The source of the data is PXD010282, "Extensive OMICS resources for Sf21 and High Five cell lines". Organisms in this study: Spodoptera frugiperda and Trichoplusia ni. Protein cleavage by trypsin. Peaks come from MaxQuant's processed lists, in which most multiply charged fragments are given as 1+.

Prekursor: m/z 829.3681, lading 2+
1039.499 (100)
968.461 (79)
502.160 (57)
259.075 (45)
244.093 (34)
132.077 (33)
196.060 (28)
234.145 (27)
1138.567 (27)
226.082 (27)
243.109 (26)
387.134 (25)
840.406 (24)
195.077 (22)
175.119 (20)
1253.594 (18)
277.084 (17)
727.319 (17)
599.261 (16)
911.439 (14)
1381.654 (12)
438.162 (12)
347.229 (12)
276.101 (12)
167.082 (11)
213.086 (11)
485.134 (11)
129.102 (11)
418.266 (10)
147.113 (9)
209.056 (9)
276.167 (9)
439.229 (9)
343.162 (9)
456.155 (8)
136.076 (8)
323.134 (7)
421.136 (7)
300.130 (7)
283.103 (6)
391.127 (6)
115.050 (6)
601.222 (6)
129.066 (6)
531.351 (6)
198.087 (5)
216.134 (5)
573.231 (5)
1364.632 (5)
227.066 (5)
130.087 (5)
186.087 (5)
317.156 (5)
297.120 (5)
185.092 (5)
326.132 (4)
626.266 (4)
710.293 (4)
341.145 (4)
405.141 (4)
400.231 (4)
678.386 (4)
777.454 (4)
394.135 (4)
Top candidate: EM[Oxidation]QDVAGALQC[Carbamidomethyl]YTR
Certainty: 99%
Chemical formula: C67H108N20O25S2
Calculated mass: 1656.7236 Da
Error: -1.2 ppm
Bond coverage: 12 of 13
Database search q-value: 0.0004
Observed mass: 1656.722 Da
Stretches of unproven order: E1-M2
Matched peaks: 1039.499 = y9+ | 968.461 = y8+ | 502.160 = b4-H2O+ | 259.075 = b2-H2O+ | 244.093 = int QD | 1138.567 = y10+ | 387.134 = b3-H2O+ | 840.406 = y6+ | 175.119 = y1+ | 1253.594 = y11+ | 277.084 = b2+ | 727.319 = y5+ | 599.261 = y4+ | 911.439 = y7+ | 1381.654 = y12+ | 276.101 = int M[Oxidation]Q | 213.086 = b2-CH4SO+ | 276.167 = y2+ | 439.229 = y3+ | 343.162 = int QDV | 136.076 = imm. Y | 391.127 = int M[Oxidation]QD | 601.222 = b5-H2O+ | 129.066 = int AG | 1364.632 = y12-NH3+ | 710.293 = y5-NH3+ | 341.145 = b3-CH4SO+ | 405.141 = b3+